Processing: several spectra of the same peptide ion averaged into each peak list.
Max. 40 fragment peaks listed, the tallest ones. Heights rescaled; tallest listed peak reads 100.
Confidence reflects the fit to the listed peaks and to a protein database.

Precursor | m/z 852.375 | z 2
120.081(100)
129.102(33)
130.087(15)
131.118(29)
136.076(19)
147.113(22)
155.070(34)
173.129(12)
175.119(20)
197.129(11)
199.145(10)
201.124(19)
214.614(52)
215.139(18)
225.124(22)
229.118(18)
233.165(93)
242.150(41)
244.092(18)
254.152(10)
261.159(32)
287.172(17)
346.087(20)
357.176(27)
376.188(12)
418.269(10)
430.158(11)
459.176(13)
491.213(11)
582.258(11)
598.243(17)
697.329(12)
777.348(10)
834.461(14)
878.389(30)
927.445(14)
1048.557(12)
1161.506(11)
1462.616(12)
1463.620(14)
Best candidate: IQDADYATEVSN(+15.99)M(+15.99)SK, firm, 99%
Mods: oxidation on N12 and oxidation on M13; Molecular formula: C69H110N18O30S; Calculated mass: 1702.7356 Da; Matched intensity: 34%; Backbone bonds with an ion: 8 of 14; Stretches of unproven order: I1-Q2, A4-D5, Y6-A7, S11-S14
Peak labels: {"y(1)-H2O": 129.102, "y(1)-NH3": 130.087, "immonium Y": 136.076, "y(1)": 147.113, "b(2)-NH3": 225.124, "b(2)": 242.150, "b(3)": 357.176, "internal QDAD": 430.158, "y(9)-NH3++": 491.213, "y(5)": 598.243, "y(6)": 697.329, "b(7)": 777.348, "b(8)": 878.389, "y(10)": 1161.506, "y(13)": 1462.616, "y(13) isotope": 1463.620}

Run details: The sample is from Escherichia coli. Fragment ions were generated by HCD.